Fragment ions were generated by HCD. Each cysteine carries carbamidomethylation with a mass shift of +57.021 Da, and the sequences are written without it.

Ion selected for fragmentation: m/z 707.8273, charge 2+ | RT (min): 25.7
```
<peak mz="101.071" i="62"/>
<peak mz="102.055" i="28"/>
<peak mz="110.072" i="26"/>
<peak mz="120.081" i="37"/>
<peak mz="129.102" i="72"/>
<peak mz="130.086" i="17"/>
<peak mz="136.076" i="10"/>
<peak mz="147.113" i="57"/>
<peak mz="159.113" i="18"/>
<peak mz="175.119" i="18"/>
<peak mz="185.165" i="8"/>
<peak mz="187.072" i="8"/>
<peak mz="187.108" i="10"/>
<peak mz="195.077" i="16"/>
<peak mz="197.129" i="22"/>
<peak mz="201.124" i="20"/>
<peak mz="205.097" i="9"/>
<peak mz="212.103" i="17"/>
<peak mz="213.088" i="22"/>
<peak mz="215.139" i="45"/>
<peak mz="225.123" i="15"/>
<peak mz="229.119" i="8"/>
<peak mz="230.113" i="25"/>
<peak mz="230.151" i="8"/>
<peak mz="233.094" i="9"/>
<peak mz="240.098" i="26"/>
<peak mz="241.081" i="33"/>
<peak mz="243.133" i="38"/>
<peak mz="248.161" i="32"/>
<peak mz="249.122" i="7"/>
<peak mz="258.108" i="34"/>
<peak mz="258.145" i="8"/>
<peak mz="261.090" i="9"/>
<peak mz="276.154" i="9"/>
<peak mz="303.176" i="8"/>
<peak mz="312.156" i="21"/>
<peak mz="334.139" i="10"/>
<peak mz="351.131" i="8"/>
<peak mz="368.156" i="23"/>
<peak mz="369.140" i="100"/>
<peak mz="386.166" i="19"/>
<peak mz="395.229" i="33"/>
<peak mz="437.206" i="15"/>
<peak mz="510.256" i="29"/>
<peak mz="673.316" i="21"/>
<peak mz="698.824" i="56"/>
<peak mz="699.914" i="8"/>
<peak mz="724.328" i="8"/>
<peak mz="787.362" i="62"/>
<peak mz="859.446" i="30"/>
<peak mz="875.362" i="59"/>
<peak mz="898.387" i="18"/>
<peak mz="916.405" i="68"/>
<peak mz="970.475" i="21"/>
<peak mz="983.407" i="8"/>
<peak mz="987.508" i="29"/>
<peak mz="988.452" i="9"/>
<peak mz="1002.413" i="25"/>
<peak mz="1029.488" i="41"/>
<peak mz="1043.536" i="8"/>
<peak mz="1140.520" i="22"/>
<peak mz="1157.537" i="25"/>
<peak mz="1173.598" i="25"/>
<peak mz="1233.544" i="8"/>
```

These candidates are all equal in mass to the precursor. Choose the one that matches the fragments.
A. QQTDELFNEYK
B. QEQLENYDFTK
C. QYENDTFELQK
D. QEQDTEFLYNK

It's B: QEQLENYDFTK.

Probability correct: 0.99
Peak labels: 147.113 y1 | 248.161 y2 | 395.229 y3 | 510.256 y4 | 673.316 y5 | 787.362 y6 | 916.405 y7 | 1029.488 y8 | 1157.537 y9 | 258.108 b2 | 386.166 b3 | 129.102 y1-H2O | 130.086 y1-NH3 | 230.151 y2-H2O | 898.387 y7-H2O | 1140.520 y9-NH3 | 240.098 b2-H2O | 241.081 b2-NH3 | 368.156 b3-H2O | 369.140 b3-NH3 | 724.328 b6-H2O | 1002.413 b8-H2O | 101.071 a1 | 230.113 a2 | 698.824 prec-H2O++ | 215.139 int(LE-CO) | 225.123 int(LE-H2O) | 243.133 int(LE) | 249.122 int(FT) | 102.055 imm. E | 120.081 imm. F | 136.076 imm. Y